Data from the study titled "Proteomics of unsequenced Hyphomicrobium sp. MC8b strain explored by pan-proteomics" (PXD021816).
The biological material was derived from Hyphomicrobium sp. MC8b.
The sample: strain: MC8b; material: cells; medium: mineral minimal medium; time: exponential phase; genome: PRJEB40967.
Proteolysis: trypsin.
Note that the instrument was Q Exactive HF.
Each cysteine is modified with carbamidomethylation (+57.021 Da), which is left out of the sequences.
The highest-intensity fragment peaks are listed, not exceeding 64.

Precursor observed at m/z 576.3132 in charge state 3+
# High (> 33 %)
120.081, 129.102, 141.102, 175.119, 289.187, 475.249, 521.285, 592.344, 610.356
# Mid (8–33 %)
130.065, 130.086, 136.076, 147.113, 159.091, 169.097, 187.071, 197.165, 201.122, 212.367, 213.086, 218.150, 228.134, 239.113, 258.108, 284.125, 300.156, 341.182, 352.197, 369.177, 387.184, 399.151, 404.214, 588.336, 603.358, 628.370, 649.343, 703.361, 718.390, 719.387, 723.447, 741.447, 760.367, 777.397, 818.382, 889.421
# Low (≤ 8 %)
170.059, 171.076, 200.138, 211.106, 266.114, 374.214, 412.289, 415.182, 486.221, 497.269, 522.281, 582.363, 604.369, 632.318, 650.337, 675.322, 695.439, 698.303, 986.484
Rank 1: ESGLKIIPADDLADAAK (prob. 0.99)
Modified residues: none
Monoisotopic mass: 1725.9149 Da
Mass error: +1.7 ppm
Share of listed intensity explained: 53%
Neutral mass: 1725.918 Da
Peak annotations:
129.102,y1-H2O
610.356,b6-H2O
475.249,y5
289.187,y3
399.151,int PADD
147.113,y1
818.382,y8
889.421,y9
628.370,b6
284.125,int PAD
588.336,y6
723.447,b7-H2O
404.214,y4
218.150,y2
130.086,y1-NH3
201.122,y2-NH3
258.108,int ADA
387.184,b4
703.361,y7
741.447,b7
300.156,int DLA
369.177,b4-H2O
415.182,int ADDL
986.484,y10
497.269,b5-H2O
412.289,int GLKI
200.138,y2-H2O